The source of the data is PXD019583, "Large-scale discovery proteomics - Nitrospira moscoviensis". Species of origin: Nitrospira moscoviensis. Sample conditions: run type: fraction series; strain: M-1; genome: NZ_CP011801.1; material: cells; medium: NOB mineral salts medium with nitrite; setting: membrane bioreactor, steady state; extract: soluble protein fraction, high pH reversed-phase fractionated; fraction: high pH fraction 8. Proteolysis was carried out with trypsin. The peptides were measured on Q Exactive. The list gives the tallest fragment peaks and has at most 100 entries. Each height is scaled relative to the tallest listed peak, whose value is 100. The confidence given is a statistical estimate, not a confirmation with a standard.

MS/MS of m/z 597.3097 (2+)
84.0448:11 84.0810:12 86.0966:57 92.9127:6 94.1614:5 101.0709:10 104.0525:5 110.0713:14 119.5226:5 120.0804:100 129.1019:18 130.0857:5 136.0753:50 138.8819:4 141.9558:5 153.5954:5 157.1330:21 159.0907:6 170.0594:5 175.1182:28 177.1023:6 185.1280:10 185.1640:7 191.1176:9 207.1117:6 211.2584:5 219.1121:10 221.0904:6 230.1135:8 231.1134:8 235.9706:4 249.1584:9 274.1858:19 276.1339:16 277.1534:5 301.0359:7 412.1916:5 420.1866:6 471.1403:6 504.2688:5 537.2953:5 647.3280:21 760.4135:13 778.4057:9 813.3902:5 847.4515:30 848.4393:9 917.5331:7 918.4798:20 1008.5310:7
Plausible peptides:
1. AGFASITELER, very high
Modifications: none | Mass error: -3.3 ppm | Intensity explained: 50% | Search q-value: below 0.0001 | From protein: Putative O-methyltransferase, family 2 (NITMOv2_3654, A0A0K2GGH7) | Protein positions: 309-319 | Organism: Nitrospira moscoviensis | Precursor neutral mass: 1192.605 Da | Residues whose order the peaks leave open: A1-F3, T7-E10
Interpreted peaks:
175.1182 y1
647.3280 y5
760.4135 y6
847.4515 y7
918.4798 y8
276.1339 b3
101.0709 a2
191.1176 internal FA-CO
219.1121 internal FA
84.0448 immonium E-H2O
86.0966 immonium L/I
120.0804 immonium F